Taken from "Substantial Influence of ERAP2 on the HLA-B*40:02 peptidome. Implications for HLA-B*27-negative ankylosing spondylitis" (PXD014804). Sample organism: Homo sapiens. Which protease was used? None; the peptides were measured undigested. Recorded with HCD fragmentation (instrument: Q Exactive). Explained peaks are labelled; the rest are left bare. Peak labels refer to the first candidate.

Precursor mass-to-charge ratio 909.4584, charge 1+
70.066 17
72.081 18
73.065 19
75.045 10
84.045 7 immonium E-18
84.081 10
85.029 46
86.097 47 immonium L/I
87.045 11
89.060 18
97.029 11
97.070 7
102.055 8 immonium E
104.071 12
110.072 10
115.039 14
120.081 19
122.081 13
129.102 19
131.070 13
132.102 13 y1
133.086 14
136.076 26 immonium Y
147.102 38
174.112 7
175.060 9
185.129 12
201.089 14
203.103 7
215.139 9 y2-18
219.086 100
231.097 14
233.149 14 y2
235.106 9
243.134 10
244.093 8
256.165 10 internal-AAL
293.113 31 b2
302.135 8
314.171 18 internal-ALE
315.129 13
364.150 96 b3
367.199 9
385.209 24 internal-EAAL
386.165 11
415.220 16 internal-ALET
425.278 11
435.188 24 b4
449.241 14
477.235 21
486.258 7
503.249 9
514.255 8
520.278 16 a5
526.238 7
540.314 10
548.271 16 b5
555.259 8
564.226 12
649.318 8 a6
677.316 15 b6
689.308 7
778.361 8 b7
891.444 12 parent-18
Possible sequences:
  YEAALETI [0.65]
  YEALAETL [0.25]
More than one peptide fits the precursor and some of the fragments.
Observed mass: 908.451 Da